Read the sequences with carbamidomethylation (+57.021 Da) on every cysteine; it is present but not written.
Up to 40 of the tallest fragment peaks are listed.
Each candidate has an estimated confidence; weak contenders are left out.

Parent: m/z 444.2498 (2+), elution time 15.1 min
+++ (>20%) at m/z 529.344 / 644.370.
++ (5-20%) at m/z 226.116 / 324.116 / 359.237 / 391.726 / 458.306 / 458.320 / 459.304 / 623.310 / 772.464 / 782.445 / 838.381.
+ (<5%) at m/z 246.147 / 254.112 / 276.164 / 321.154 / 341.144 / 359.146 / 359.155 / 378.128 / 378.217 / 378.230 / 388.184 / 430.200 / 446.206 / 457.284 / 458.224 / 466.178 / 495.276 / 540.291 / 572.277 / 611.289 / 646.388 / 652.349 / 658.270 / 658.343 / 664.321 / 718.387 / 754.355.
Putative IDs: {"DKDAVIAR": "99%"}
Molecular formula: C37H66N12O13
Matched intensity: 57%
Backbone bonds with an ion: 5 of 7
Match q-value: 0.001
Organism: Caulobacter vibrioides
Order taken from the database: I6-R8
What each peak is: 226.116 is b2-18 | 341.144 is b3-18 | 359.155 is b3 | 359.237 is y3 | 458.306 is y4 | 529.344 is y5 | 644.370 is y6 | 772.464 is y7

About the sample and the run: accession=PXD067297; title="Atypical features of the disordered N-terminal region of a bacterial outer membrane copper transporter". Sampled organism(s): Caulobacter vibrioides NA1000. Sample conditions: strain: NA1000; medium: PYE. The proteins were cleaved with trypsin. The mass spectrometer was timsTOF Pro.